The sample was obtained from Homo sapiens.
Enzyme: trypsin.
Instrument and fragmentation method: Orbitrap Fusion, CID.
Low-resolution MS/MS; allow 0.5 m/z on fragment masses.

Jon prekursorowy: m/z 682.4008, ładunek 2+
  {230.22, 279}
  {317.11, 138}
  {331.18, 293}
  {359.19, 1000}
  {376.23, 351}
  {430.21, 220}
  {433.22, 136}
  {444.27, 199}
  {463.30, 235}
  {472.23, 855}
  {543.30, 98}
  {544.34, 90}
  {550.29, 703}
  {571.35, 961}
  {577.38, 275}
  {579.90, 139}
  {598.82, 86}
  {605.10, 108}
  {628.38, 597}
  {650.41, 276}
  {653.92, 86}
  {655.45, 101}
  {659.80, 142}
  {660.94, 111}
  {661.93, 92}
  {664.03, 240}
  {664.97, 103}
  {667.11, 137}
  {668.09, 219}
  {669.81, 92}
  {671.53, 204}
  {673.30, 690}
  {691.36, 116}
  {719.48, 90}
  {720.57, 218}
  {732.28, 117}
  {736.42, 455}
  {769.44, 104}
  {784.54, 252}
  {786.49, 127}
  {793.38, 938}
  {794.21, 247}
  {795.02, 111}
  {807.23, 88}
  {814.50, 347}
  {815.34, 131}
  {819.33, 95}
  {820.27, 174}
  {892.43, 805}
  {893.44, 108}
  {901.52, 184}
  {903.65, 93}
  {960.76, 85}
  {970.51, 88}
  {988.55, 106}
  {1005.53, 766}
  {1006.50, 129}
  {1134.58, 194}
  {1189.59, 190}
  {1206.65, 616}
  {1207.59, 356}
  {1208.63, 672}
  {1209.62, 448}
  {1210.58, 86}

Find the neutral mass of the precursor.
1362.787 Da. Working: subtract the proton mass 1.00728 from the m/z, then multiply by 2.

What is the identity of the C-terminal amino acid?
Lysine, symbol K.

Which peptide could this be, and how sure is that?
1) (tmt)-EIVGWSSK(tmt): 0.99

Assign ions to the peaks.
359.19 is b1; 571.35 is b3; 793.38 is y5; 472.23 is b2; 892.43 is y6; 1005.53 is y7; 550.29 is y3; 673.30 is prec-H2O++; 628.38 is b4; 736.42 is y4; 376.23 is y1; 814.50 is b5; 331.18 is a1; 794.21 is y5 iso1; 463.30 is y2; 444.27 is a2; 901.52 is b6; 815.34 is b5 iso1; 1006.50 is y7 iso1; 786.49 is a5; 893.44 is y6 iso1; 988.55 is b7 or y7-NH3; 543.30 is a3; 970.51 is b7-H2O

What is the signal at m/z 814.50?
The peak at m/z 814.50 is assigned to b5, which represents the first 5 residues (EIVGW), charge 1+.

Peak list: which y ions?
y1, y2, y3, y4, y5, y6 and y7.

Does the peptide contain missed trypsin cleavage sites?
Missed sites: 0.

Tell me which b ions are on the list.
b1, b2, b3, b4, b5 and b6.